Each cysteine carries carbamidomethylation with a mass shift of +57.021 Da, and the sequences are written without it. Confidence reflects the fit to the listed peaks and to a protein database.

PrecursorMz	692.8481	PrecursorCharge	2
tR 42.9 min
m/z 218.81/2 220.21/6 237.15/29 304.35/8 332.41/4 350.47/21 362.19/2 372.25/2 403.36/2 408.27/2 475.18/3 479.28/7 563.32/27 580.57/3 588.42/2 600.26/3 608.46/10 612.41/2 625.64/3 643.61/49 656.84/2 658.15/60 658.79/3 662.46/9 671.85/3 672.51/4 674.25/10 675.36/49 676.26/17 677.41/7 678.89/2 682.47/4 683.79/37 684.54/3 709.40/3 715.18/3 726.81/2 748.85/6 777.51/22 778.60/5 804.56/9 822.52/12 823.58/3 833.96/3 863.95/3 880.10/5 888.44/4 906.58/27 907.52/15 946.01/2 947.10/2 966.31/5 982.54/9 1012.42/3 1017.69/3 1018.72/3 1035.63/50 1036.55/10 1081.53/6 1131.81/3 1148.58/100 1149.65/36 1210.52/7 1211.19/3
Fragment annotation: y2 (304.35), y3 (403.36), y4 (563.32), y6 (777.51), y7 (906.58), y8 (1035.63), y9 (1148.58), y10^2+ (643.61), b2 (237.15), b3 (350.47), b4 (479.28), b5 (608.46), b6 (709.40), b7 (822.52), b8 (982.54), b9 (1081.53), b10 (1210.52), y7-H2O (888.44), y8-H2O (1017.69), b3-H2O (332.41), b7-H2O (804.56), p-H2O^2+ (683.79), y6 13C (778.60), b7 13C (823.58), y7 13C (907.52), y8 13C (1036.55), y9 13C (1149.65)
Candidates:
#1 VHLEETICVER	99%
Elemental formula: C58H97N17O20S
Theoretical neutral mass: 1383.6816 Da
Error: -0.0 ppm
Share of listed intensity explained: 67%
Observed mass: 1383.682 Da
Peptide ends: one end was not made by the enzyme

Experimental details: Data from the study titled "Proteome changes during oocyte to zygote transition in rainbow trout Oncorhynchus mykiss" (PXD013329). Organism(s): Oncorhynchus mykiss. Eggs bead-pulverized in 1% SDS; 100 µg protein run briefly into SDS-PAGE, lanes cut, reduced, alkylated, trypsin in-gel digested; nanoLC C18 60 min gradient, Orbitrap top-4 data-dependent acquisition. Sample details: material: egg; extract: 1% SDS lysate, in-gel trypsin digest. Digest: trypsin. Setup: LTQ Orbitrap Elite, CID. The fragment scans are low resolution (about ±0.5 m/z).